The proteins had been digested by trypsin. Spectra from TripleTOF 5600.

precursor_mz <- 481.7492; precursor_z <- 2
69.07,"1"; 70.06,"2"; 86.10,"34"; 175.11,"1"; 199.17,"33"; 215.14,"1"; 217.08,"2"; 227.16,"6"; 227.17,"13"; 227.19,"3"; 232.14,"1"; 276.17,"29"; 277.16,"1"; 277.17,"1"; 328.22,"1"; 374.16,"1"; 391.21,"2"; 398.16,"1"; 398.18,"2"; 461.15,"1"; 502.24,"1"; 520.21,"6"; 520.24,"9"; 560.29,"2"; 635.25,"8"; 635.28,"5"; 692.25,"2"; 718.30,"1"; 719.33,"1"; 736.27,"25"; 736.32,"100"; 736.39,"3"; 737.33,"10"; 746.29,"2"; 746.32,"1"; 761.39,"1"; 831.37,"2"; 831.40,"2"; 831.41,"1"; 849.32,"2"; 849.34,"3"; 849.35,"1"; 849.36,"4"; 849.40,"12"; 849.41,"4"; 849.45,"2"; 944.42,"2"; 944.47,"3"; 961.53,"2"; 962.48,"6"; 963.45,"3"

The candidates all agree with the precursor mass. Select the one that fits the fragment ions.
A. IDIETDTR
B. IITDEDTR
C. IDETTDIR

Which one? B, IITDEDTR. Matched b and y fragment ions: 4 for A, 9 for B and 2 for C.

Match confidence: 99%
Peak annotations: imm(L/I) at 86.10, y1+ at 175.11, a2+ at 199.17, internal IT at 215.14, internal TD at 217.08, b2+ at 227.17, y2+ at 276.17, y2+ isotope at 277.17, b3+ at 328.22, y3-NH3+ at 374.16, y3+ at 391.21, internal TDED at 461.15, y4-H2O+ at 502.24, y4+ at 520.24, y5+ at 635.25, y6-H2O+ at 718.30, y6+ at 736.32, y7-H2O+ at 831.37, y7+ at 849.40, prec+ at 962.48